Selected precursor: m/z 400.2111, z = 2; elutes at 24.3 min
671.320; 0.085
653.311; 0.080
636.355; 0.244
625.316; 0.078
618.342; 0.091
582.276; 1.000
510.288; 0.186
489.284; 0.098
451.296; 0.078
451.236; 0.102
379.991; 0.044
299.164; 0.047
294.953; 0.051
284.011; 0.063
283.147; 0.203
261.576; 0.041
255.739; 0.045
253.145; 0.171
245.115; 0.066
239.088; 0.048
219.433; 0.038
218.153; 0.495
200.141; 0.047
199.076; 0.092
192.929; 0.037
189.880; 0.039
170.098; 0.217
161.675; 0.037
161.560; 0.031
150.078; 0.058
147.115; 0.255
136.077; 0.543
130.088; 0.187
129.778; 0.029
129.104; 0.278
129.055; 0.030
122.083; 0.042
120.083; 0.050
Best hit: YFRDAK
Posterior probability: 90%
Other candidates: nothing close
PTMs: none; Bonds covered: 4 of 5; Species: Homo sapiens
Assignments:
mz,ion
582.276,b4
136.077,imm(Y)
218.153,y2
129.104,y1-H2O
147.115,y1
636.355,y5
283.147,a2
130.088,y1-NH3
489.284,y4
618.342,y5-H2O
653.311,b5
625.316,a5
120.083,imm(F)
200.141,y2-H2O

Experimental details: The sample was prepared from Homo sapiens. Enzymatic digestion was performed using trypsin. MS2 fragmentation method: HCD.